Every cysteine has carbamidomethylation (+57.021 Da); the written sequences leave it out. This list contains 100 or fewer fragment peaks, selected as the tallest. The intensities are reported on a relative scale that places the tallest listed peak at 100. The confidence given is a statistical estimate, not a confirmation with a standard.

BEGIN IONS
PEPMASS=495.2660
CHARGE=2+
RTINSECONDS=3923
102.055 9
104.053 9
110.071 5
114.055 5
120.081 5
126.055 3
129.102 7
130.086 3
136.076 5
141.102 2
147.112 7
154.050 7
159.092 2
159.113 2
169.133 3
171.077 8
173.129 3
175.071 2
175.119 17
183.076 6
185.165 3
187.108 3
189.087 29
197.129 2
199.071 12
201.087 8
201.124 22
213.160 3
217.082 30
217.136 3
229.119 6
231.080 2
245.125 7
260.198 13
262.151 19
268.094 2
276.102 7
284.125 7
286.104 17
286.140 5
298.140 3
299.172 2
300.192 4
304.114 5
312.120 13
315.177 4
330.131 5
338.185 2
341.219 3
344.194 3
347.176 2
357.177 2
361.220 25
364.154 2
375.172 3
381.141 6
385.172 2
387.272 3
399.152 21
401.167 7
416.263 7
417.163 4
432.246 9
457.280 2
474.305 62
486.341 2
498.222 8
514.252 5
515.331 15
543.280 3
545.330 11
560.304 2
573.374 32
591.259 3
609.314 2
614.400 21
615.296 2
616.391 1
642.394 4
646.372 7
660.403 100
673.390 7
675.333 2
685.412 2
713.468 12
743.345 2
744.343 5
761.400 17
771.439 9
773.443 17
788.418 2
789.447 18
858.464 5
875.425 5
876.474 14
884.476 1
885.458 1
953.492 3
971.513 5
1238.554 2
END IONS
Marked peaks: 102.06: imm(E) | 114.06: b1+ | 159.11: internal SV-CO | 175.12: y1+ | 183.08: b2-H2O+ | 185.17: internal VL-CO | 187.11: internal SV | 189.09: internal SE-CO | 199.07: internal SE-H2O | 201.09: b2+ | 213.16: internal VL | 217.08: internal SE | 245.13: y2-NH3+ | 262.15: y2+ | 286.10: internal SES-H2O | 300.19: internal SVL | 304.11: internal SES | 312.12: b3-H2O+ | 330.13: b3+ | 344.19: y3-NH3+ | 361.22: y3+ | 399.15: b4-H2O+ | 417.16: b4+ | 457.28: y4-NH3+ | 474.31: y4+ | 498.22: b5-H2O+ | 573.37: y5+ | 642.39: y6-H2O+ | 660.40: y6+ | 771.44: y7-H2O+ | 789.45: y7+ | 858.46: y8-H2O+ | 876.47: y8+
Candidate peptides:
* (ac)-ASESVLVSR | 99%
PTMs: acetylation on the N-terminus | Precursor mass error: -1.5 ppm | Explained intensity: 59% | Observed mass: 988.517 Da

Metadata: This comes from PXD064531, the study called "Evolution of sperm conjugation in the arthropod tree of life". Sample conditions: organism: Cuerna striata; material: spermatostyles (pooled from several males); extract: SDS-PAGE gel slice, in-gel tryptic digest; fraction: gel slice 4. Cleaved with trypsin. Acquisition instrument: Orbitrap Fusion Lumos.